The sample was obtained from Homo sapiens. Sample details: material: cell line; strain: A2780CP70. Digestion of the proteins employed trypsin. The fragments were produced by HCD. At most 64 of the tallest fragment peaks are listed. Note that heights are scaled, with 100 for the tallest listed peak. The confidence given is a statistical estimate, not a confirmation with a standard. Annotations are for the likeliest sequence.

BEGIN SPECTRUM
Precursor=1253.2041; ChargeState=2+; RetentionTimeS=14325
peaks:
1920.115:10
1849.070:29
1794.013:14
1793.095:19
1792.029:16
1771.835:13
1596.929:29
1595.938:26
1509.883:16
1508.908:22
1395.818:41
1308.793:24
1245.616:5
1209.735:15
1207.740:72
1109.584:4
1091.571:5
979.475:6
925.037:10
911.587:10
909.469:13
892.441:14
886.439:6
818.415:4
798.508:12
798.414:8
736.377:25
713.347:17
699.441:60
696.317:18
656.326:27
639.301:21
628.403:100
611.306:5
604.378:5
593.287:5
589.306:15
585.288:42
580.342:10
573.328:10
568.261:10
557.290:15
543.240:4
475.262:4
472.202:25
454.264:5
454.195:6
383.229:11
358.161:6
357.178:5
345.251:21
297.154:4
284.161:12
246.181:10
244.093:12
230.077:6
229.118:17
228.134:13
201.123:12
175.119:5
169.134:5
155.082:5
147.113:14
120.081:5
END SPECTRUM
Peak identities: y1+ 147.113, internal GP 155.082, a2+ 201.123, internal NL 228.134, b2+ 229.118, internal EN 244.093, y2+ 246.181, internal PVS 284.161, internal PAQ 297.154, y3+ 345.251, internal LEN 357.178, b3+ 358.161, internal PSVV 383.229, b4-H2O+ 454.195, b4+ 472.202, a5+ 557.290, b5-NH3+ 568.261, internal PAQLVA 580.342, b5+ 585.288, y12++ 604.378, y6+ 628.403, b6-NH3+ 639.301, b6+ 656.326, b7-NH3+ 696.317, y7+ 699.441, b7+ 713.347, y8+ 798.508, b9-NH3+ 892.441, b9+ 909.469, y9+ 911.587, y19++ 925.037, b10-NH3+ 979.475, b11-H2O+ 1091.571, b11+ 1109.584, y12+ 1207.740, y13+ 1308.793, y14+ 1395.818, y15+ 1508.908, y16+ 1595.938, y16+ M+1 1596.929, y19+ 1849.070, y20+ 1920.115
First choice: DLENLAGPVSLSTPAQLVAPSVVVK at M+1 (0.90)
Mods: none
Elemental formula: C112H190N28O36
Matched intensity: 79%
Cleavages seen: 18 of 24
Protein: Lipopolysaccharide-responsive and beige-like anchor protein (LRBA, P50851)
Protein positions: 2070-2094
Organism: Homo sapiens
Neutral mass: 2504.394 Da (M+1 peak)